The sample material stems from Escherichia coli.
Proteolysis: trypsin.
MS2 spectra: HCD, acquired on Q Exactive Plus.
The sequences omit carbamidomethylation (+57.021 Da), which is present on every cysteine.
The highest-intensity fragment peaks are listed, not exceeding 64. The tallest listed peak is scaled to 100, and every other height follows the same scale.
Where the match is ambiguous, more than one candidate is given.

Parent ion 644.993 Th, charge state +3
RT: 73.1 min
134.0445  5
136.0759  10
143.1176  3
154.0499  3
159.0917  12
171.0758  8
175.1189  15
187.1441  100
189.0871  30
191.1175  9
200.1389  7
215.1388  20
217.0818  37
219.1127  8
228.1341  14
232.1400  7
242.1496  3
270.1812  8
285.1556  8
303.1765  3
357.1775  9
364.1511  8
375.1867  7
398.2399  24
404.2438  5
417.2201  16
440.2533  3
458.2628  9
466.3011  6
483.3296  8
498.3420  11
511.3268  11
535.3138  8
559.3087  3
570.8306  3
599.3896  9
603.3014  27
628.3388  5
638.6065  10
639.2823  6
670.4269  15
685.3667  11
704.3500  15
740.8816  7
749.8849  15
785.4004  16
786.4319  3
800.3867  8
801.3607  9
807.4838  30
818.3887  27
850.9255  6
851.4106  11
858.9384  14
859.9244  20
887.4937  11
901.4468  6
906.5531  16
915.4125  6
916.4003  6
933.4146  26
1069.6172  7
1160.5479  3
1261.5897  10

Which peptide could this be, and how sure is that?
TLTDKLTNIDNTWNQR 90%

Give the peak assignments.
  175.1189 y1
  303.1765 y2
  417.2201 y3
  603.3014 y4
  704.3500 y5
  818.3887 y6
  933.4146 y7
  1160.5479 y9
  1261.5897 y10
  859.9244 y14++
  215.1388 b2
  559.3087 b5
  800.3867 y6-H2O
  801.3607 y6-NH3
  915.4125 y7-H2O
  850.9255 y14-H2O++
  851.4106 y14-NH3++
  749.8849 b13-H2O++
  187.1441 a2
  200.1389 int NI-CO
  228.1341 int NI
  458.2628 int LTDK
  159.0917 W immonium
Probable co-eluting peptide: SEFAENDAYVHATPLIR [z=3] - b2 217.0818, b3 364.1511, y4 498.3420, y5 599.3896, y6 670.4269, y7 807.4838, y8 906.5531, y9 1069.6172